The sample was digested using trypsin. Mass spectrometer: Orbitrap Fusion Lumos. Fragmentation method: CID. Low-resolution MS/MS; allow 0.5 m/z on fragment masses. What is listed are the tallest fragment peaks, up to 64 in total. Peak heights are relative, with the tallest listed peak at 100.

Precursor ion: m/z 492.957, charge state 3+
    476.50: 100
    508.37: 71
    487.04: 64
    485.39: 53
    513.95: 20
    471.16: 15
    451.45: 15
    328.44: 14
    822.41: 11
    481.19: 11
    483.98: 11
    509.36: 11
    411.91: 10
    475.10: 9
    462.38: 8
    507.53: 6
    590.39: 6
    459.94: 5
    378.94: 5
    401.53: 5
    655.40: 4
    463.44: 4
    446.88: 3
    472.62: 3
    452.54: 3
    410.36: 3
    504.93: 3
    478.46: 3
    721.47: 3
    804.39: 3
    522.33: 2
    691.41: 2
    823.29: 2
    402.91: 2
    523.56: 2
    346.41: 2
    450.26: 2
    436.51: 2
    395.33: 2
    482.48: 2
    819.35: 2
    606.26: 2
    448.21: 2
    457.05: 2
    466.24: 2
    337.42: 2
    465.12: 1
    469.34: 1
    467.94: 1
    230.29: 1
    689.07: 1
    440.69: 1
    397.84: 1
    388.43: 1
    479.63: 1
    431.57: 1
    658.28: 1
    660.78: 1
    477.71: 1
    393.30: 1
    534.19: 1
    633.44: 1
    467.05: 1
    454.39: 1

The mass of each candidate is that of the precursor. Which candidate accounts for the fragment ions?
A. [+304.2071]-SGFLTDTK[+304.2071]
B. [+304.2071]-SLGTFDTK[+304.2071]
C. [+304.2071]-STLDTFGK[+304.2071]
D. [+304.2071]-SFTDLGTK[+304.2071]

C fits best. The b and y ions that match come to 1 for A, 3 for B, 9 for C and 2 for D.

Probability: 98%
Annotation: 328.44 is y3(2+), 378.94 is y4(2+), 411.91 is b5(2+), 436.51 is y5(2+), 451.45 is y1, 452.54 is y1 isotope, 476.50 is b6-H2O(2+), 483.98 is y6-H2O(2+), 485.39 is b6(2+), 487.04 is parent-H2O(3+), 508.37 is y2, 509.36 is y2 isotope, 513.95 is b7(2+), 655.40 is y3, 721.47 is b4, 822.41 is b5, 823.29 is b5 isotope